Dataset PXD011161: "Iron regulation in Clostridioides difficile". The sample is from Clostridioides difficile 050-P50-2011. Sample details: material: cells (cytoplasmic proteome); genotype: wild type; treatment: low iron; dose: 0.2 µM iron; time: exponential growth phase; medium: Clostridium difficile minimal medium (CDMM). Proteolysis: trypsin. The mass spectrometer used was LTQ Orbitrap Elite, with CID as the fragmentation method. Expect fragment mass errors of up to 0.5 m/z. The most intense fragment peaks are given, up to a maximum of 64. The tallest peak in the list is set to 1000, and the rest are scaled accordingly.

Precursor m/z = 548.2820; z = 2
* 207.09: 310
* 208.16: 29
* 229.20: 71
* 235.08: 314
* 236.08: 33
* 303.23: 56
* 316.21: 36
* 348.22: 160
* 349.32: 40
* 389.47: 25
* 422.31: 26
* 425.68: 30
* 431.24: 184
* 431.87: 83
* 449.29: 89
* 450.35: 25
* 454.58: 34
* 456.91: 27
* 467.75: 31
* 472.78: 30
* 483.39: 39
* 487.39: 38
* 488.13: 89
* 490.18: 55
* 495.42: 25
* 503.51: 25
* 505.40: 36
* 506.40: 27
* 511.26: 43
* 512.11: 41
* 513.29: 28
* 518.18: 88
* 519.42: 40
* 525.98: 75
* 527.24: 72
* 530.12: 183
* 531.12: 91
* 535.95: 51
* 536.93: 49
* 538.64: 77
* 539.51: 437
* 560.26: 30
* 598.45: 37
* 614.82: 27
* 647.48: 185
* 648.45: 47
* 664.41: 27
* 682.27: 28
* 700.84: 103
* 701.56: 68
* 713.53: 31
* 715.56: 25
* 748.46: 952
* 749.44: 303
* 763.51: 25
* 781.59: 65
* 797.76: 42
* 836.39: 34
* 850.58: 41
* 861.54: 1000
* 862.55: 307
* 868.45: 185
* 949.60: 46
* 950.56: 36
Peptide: SFITEEELK
Probability correct: 0.99
Mass error: -0.1 ppm
Share of listed intensity explained: 66%
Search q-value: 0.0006
Order taken from the database: S1-F2
Peak labels: 207.09 (a2), 235.08 (b2), 348.22 (b3), 431.24 (b4-H2O or y7(2+)), 449.29 (b4), 450.35 (b4 isotope), 518.18 (y4), 539.51 (precursor-H2O(2+)), 560.26 (b5-H2O), 647.48 (y5), 648.45 (y5 isotope), 748.46 (y6), 749.44 (y6 isotope), 836.39 (b7), 861.54 (y7), 862.55 (y7 isotope), 949.60 (b8)